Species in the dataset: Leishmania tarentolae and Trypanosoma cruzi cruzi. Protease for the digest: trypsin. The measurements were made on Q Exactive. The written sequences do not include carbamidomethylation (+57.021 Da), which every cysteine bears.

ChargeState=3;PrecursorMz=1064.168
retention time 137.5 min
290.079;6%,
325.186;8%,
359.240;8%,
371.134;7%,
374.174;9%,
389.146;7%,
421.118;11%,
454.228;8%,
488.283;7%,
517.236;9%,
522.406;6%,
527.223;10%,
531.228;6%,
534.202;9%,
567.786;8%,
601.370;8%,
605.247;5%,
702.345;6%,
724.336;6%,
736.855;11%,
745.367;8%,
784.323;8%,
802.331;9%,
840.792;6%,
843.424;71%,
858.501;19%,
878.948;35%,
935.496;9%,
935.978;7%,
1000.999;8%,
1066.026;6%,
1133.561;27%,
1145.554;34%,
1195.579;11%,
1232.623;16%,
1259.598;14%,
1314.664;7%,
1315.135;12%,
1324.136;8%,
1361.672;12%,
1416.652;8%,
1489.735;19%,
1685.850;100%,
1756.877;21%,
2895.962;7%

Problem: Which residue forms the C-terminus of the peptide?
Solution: R (arginine).

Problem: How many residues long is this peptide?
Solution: Residue count: 27.

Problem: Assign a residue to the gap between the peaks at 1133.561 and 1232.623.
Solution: The spacing comes out at 99.062. That corresponds to valine (V), residue mass 99.068.

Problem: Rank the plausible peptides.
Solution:
1) GVDSWQEVCEMLAPVQEVCDEKIEALR (99%)

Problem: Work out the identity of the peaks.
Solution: 290.079 -> internal CE; 325.186 -> internal PVQ; 359.240 -> y3; 371.134 -> internal DSW-H2O; 374.174 -> internal EML; 389.146 -> internal DSW; 421.118 -> internal CEM; 454.228 -> internal PVQE; 488.283 -> y4; 527.223 -> b5-H2O; 534.202 -> internal CEML; 601.370 -> y5; 736.855 -> y12-NH3++; 745.367 -> y12++; 784.323 -> b7-H2O; 802.331 -> b7; 843.424 -> y14++; 858.501 -> y7; 878.948 -> y15++; 935.496 -> y16++; 1000.999 -> y17++; 1133.561 -> y9; 1145.554 -> y19++; 1232.623 -> y10; 1259.598 -> y21++; 1315.135 -> y22-NH3++; 1361.672 -> y11; 1416.652 -> b24++; 1489.735 -> y12; 1685.850 -> y14; 1756.877 -> y15

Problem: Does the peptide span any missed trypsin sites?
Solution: The peptide has 1, after K22.

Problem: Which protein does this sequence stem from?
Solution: Uncharacterized protein (C3747_117g78, A0A2V2WCA7, Trypanosoma cruzi), residues 324 to 350 (shared; other genes: 3).

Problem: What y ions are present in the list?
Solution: y3, y4, y5, y7, y9, y10, y11, y12, y14, y15, y16, y17, y19 and y21.

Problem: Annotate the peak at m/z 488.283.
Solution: m/z 488.283 is y4: the last 4 residues (EALR), charge 1+.